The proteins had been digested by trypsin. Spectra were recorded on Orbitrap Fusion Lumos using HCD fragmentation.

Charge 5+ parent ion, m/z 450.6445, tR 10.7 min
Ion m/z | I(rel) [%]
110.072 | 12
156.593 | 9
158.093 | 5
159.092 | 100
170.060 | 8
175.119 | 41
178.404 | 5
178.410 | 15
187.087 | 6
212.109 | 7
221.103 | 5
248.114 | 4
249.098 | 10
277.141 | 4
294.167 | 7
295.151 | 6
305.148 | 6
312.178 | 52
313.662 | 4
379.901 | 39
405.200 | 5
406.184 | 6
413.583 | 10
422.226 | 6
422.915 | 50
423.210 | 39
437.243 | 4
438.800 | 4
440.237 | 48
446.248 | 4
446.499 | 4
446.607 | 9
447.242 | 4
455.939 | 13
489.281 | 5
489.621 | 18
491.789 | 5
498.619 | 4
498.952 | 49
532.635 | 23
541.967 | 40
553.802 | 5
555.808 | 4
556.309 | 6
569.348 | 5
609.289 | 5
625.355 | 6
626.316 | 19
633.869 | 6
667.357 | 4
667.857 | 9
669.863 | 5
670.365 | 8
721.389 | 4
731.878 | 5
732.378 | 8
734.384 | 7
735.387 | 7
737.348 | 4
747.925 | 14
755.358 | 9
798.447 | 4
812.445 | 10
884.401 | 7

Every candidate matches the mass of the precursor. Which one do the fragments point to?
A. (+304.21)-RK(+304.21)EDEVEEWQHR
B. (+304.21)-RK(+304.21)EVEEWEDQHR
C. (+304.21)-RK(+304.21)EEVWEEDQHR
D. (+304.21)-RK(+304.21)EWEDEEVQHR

A, sequence (+304.21)-RK(+304.21)EDEVEEWQHR.

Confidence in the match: 99%
Labelled peaks:
* 110.072 = imm(H)
* 156.593 = y2(2+)
* 158.093 = y1-NH3
* 159.092 = imm(W)
* 175.119 = y1
* 212.109 = y3-NH3(2+)
* 294.167 = y2-H2O
* 295.151 = y2-NH3
* 305.148 = y4-NH3(2+)
* 312.178 = y2
* 313.662 = y4(2+)
* 379.901 = b4(3+)
* 422.226 = y3-H2O
* 422.915 = b5(3+)
* 423.210 = y3-NH3
* 438.800 = b2-NH3(2+)
* 440.237 = y3
* 447.242 = prec-NH3(5+)
* 455.939 = b6(3+)
* 498.952 = b7(3+)
* 541.967 = b8(3+)
* 569.348 = b4(2+)
* 609.289 = y4-NH3
* 625.355 = b5-NH3(2+)
* 626.316 = y4
* 633.869 = b5(2+)
* 737.348 = y5-H2O
* 747.925 = b7(2+)
* 755.358 = y5
* 812.445 = b8(2+)
* 884.401 = y6